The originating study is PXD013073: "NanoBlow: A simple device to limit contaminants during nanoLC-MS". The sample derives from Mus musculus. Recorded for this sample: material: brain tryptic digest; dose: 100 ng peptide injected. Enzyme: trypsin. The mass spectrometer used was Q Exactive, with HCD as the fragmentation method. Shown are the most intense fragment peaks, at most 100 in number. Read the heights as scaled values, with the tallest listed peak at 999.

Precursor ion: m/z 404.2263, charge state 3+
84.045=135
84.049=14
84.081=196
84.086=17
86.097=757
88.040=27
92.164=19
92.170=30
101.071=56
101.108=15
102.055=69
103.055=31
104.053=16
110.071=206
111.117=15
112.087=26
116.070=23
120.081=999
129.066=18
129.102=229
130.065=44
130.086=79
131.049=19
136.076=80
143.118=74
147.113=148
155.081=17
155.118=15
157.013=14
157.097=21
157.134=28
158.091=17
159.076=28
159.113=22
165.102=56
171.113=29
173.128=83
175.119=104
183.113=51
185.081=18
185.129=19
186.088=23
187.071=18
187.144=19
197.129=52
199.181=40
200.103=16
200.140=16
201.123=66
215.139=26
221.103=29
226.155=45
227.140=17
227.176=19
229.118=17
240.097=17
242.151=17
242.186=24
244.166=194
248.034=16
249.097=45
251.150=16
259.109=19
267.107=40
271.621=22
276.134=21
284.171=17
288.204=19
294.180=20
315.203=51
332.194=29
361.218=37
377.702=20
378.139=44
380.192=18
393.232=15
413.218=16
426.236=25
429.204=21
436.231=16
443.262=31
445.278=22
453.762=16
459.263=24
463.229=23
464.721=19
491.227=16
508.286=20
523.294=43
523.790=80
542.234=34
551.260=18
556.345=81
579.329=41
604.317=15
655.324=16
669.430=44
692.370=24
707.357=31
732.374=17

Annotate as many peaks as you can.
147.113 is y1 +K; 244.166 is y2 +P; 315.203 is y3 +A; 443.262 is y4 +Q; 556.345 is y5 +I; 669.430 is y6 +I; 276.134 is b2 +FQ; 542.234 is b4 +EH; 271.621 is b4 2+; 655.324 is b5 +I; 129.102 is y1-H2O; 130.086 is y1-NH3; 226.155 is y2-H2O; 227.140 is y2-NH3; 426.236 is y4-NH3; 459.263 is y8-H2O 2+; 523.294 is y9-H2O 2+; 523.790 is y9-NH3 2+; 259.109 is b2-NH3; 199.181 is internal II-CO; 200.103 is internal QA; 227.176 is internal II; 242.151 is internal IQ; 249.097 is internal EH-H2O; 251.150 is internal HI; 267.107 is internal EH; 380.192 is internal EHI; 84.045 is E-H2O immonium; 84.081 is K-NH3 immonium; 86.097 is L/I immonium; 101.071 is Q immonium; 101.108 is K immonium; 102.055 is E immonium; 110.071 is H immonium; 120.081 is F immonium

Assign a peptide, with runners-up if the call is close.
- FQEHIIQAPK (very strong)

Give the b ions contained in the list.
b2, b4 and b5.